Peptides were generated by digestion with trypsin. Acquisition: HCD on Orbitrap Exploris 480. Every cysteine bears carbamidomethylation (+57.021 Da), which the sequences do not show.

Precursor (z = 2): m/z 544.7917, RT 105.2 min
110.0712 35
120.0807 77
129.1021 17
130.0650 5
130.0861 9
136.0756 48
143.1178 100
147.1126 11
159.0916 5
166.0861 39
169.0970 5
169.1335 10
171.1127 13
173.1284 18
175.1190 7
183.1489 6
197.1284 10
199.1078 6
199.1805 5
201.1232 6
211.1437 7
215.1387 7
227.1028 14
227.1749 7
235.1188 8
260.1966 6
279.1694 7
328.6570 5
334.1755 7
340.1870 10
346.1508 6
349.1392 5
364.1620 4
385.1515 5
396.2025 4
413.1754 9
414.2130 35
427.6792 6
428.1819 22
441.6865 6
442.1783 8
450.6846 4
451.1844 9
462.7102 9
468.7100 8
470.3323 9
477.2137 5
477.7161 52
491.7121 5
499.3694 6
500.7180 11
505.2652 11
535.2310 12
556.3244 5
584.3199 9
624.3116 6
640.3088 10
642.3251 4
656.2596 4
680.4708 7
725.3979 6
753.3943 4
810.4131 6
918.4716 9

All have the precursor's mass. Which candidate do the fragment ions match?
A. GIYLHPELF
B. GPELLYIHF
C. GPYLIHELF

The answer is GIYLHPELF, option A. The b and y ions that match come to 9 for A, 1 for B and 3 for C.

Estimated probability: 99%
Ions assigned:
143.1178	a2
120.0807	imm. F
136.0756	imm. Y
166.0861	y1
414.2130	YLH internal
110.0712	imm. H
227.1028	PE internal
171.1127	b2
505.2652	y4
340.1870	PEL internal
918.4716	y7
584.3199	b5
235.1188	HP internal
334.1755	b3
279.1694	y2
624.3116	y5-H2O
199.1078	PE-CO internal
810.4131	b7
346.1508	HPE-H2O internal
556.3244	a5
642.3251	y5
364.1620	HPE internal